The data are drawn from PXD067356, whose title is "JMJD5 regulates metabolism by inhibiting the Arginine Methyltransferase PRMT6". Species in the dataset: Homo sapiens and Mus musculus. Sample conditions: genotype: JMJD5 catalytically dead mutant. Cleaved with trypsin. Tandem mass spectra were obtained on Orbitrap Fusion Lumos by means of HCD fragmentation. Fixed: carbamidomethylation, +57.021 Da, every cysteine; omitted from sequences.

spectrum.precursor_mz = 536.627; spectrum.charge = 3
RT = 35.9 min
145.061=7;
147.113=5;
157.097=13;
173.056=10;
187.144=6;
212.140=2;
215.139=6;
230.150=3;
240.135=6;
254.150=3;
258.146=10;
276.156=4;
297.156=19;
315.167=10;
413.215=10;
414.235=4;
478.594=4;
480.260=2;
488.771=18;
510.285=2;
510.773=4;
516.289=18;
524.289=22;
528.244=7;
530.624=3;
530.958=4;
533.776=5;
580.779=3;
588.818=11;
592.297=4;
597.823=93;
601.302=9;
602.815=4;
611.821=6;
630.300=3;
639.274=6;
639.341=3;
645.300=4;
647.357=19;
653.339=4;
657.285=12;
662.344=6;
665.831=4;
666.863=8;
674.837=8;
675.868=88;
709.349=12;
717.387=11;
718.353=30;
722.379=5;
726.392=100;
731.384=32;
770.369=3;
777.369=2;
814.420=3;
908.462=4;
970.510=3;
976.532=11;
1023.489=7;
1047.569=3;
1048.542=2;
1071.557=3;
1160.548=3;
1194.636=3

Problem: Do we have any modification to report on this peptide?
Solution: Yes, modified as follows: carbamylation on the N-terminus.

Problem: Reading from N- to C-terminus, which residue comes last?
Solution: The residue is lysine (K).

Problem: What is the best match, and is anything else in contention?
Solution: (+43.01)-LTGVFAPRPSTGPHK
Conf.: 85%

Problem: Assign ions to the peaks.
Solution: 147.113 = y(1)+, 157.097 = b(1)+, 230.150 = a(2)+, 240.135 = b(2)-H2O+, 258.146 = b(2)+, 297.156 = b(3)-H2O+, 315.167 = b(3)+, 414.235 = b(4)+, 480.260 = y(9)-NH3++, 488.771 = y(9)++, 524.289 = y(10)++, 530.624 = precursor-H2O+++, 530.958 = precursor-H2O+++ M+1, 588.818 = y(11)-H2O++, 597.823 = y(11)++, 647.357 = y(12)++, 666.863 = y(13)-H2O++, 675.868 = y(13)++, 717.387 = y(14)-H2O++, 722.379 = b(14)-H2O++, 726.392 = y(14)++, 731.384 = b(14)++, 976.532 = y(9)+, 1047.569 = y(10)+, 1194.636 = y(11)+

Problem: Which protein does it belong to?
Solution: Small ribosomal subunit protein eS4, X isoform (RPS4X, P62701, Homo sapiens), residues 23 to 37 (other genes whose proteins hold it: 2).

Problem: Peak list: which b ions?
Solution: b1, b2, b3, b4 and b14.